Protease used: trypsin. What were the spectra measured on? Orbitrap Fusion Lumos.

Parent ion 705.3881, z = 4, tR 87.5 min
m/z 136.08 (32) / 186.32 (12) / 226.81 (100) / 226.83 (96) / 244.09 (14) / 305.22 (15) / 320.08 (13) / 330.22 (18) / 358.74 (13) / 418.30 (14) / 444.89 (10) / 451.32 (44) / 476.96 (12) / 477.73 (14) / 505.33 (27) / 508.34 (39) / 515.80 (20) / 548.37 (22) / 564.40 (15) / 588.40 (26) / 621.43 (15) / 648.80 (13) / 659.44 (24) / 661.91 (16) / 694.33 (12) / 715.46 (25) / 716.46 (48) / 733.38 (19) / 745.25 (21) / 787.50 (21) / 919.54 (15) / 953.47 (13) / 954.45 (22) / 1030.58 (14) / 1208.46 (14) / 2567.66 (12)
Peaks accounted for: y1+ +K(+304.21) = 451.32; y2+ +G = 508.34; y3+ +L = 621.43; b3+ +(+304.21)-VAL = 588.40; b4+ +A = 659.44; b5+ +G = 716.46; b6+ +A = 787.50; b8+ +QD = 1030.58; immonium Y = 136.08; intact tag = 305.22
Ranking:
1) (+304.21)-VALAGAQDYYGVVPDLTC(+57.02)LGK(+304.21), 90%
PTMs: a TMTpro tag on the N-terminus, carbamidomethylation on C18 and a TMTpro tag on K21 | Molecular formula: C115[13C]14H206N26[15N]4O37S | Intensity explained: 32% | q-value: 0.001 | Order not fixed by the main ion series: V1-L3, Q7-D8, Y9-C18